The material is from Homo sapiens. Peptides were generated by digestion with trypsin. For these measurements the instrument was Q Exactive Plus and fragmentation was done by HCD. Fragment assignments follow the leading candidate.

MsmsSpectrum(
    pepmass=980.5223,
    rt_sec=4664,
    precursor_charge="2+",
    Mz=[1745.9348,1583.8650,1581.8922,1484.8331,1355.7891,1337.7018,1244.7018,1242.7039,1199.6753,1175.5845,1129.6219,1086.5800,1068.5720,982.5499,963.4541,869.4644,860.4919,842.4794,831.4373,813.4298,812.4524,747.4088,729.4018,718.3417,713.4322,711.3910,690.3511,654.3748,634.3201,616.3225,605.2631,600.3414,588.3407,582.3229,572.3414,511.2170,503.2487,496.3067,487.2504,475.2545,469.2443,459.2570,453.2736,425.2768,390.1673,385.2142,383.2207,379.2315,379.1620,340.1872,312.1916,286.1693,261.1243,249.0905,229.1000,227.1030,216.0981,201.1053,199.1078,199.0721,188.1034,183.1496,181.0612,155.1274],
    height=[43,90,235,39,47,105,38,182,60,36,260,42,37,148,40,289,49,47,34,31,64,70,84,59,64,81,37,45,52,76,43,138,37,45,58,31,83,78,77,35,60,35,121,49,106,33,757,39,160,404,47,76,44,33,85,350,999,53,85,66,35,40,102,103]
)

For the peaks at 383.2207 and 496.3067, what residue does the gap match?
The interval measures 113.0860 and matches leucine or isoleucine (L/I), residue mass 113.0841.

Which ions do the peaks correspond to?
y1 = 155.1274, a2 = 188.1034, b2-NH3 = 199.0721, PE-CO internal = 199.1078, PM-CO internal = 201.1053, b2 = 216.0981, PE internal = 227.1030, PM internal = 229.1000, YP internal = 261.1243, y2 = 286.1693, PEI internal = 340.1872, b3 = 379.1620, y3 = 383.2207, YPE internal = 390.1673, PEII internal = 453.2736, y4 = 496.3067, YPEI internal = 503.2487, PEIIF internal = 600.3414, b5 = 605.2631, y6 = 654.3748, a6 = 690.3511, y7 = 711.3910, b6 = 718.3417, y8 = 812.4524, y9 = 869.4644, y10 = 982.5499, y11 = 1129.6219, y12 = 1242.7039, y13 = 1355.7891, y14 = 1484.8331, y15 = 1581.8922

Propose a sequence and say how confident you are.
SQYPEIIFLGTGSAIPMK(+8)
Certainty: near certain, 99%

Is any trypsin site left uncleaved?
No site was missed.